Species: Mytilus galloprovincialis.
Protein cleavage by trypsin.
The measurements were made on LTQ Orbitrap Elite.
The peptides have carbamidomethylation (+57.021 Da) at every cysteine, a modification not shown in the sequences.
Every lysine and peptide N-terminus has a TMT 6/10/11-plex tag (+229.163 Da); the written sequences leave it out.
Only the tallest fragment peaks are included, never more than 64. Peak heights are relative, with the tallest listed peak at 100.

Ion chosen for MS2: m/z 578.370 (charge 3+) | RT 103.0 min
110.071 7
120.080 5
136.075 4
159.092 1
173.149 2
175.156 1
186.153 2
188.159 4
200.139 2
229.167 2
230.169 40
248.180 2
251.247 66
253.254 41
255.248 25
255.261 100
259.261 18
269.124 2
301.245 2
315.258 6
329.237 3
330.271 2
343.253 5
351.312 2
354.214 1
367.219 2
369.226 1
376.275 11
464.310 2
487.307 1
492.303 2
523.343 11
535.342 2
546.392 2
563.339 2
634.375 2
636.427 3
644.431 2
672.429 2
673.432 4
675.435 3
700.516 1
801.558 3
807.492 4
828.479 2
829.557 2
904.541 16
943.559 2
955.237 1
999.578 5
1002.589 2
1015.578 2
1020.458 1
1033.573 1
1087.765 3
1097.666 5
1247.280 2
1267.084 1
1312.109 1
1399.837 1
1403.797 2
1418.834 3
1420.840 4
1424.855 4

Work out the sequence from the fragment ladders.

The precursor has m/z 578.370 and charge 3+, which gives a neutral mass of 1732.088 Da.

y ladder (C-terminus first), start = water + proton (19.018):
y1 376.275: +357.257 = K(+229.16)
y2 523.343: +147.068 = F
y3 636.427: +113.084 = L/I
y5 807.492: +171.065 = a gap that could be G + N
y6 904.541: +97.049 = P
y7 1033.573: +129.032 = E
Between the last y ion and the whole peptide (MH+): 699.52 = a gap that could be K(+229.16) + L/I, after taking off the terminal +229.16

With a proton (1.007) as the starting point, the b ladder from the N-terminus reads:
b1 343.253: +342.246 = L/I with the terminal +229.16
b2 700.516: +357.263 = K(+229.16)
b3 829.557: +129.041 = E
b(n) 1097.666: +268.109 = a gap that could be H + M
From the last b ion to the whole peptide (MH+, less water): 617.42 = a gap, left open

Result: LKEP<171.065>LFK, incomplete where a mass is shown. Mass does not tell L from I, so L stands for either.

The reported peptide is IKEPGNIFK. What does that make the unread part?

The gap of 171.065 is GN, calculated 171.064.
The whole peptide comes to 1732.086 Da, against 1732.088 measured.

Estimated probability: 0.99
Fragment annotation: {"376.275": "y1", "523.343": "y2", "636.427": "y3", "807.492": "y5", "904.541": "y6", "1033.573": "y7", "343.253": "b1", "700.516": "b2", "829.557": "b3", "1097.666": "b6", "367.219": "y4-17^2", "1015.578": "y7-18", "315.258": "a1", "801.558": "a3", "120.080": "F immonium", "230.169": "whole tag"}